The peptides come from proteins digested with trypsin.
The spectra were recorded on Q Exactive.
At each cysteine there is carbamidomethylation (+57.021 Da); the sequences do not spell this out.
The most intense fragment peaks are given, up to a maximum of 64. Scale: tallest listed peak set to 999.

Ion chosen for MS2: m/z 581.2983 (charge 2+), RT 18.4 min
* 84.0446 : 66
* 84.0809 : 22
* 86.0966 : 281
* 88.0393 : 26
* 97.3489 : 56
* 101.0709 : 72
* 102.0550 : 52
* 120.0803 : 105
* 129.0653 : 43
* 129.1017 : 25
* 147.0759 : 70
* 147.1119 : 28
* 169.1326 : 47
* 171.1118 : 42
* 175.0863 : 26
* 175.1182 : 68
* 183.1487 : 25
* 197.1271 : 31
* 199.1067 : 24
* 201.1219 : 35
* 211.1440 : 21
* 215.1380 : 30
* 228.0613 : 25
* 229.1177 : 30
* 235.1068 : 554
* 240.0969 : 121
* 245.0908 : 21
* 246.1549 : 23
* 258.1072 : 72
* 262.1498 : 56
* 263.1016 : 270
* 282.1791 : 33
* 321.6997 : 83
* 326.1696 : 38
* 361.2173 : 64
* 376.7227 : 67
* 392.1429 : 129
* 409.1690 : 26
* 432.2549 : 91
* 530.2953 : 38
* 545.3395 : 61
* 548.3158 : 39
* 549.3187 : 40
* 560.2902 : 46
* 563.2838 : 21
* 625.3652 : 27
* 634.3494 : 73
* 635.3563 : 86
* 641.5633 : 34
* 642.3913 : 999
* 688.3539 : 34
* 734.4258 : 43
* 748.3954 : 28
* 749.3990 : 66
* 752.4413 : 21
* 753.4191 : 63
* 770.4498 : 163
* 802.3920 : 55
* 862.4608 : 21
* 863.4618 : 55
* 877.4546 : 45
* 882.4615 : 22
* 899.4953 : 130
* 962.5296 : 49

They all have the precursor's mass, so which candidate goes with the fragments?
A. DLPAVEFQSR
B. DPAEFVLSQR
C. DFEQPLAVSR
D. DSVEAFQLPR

Candidate C: DFEQPLAVSR. Matched b and y ions per candidate: 4 for A, 1 for B, 11 for C and 1 for D.

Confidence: high, 99%
Fragment matches: 175.1182 -> y1 | 262.1498 -> y2 | 361.2173 -> y3 | 432.2549 -> y4 | 545.3395 -> y5 | 642.3913 -> y6 | 321.6997 -> y6²⁺ | 770.4498 -> y7 | 899.4953 -> y8 | 263.1016 -> b2 | 392.1429 -> b3 | 625.3652 -> y6-NH3 | 752.4413 -> y7-H2O | 753.4191 -> y7-NH3 | 376.7227 -> y7-H2O²⁺ | 882.4615 -> y8-NH3 | 245.0908 -> b2-H2O | 88.0393 -> a1 | 235.1068 -> a2 | 171.1118 -> int. AV | 183.1487 -> int. PL-CO | 211.1440 -> int. PL | 240.0969 -> int. EQ-H2O | 258.1072 -> int. EQ | 282.1791 -> int. PLA | 84.0446 -> Imm-E-H2O | 86.0966 -> Imm-L/I | 101.0709 -> Imm-Q | 102.0550 -> Imm-E | 120.0803 -> Imm-F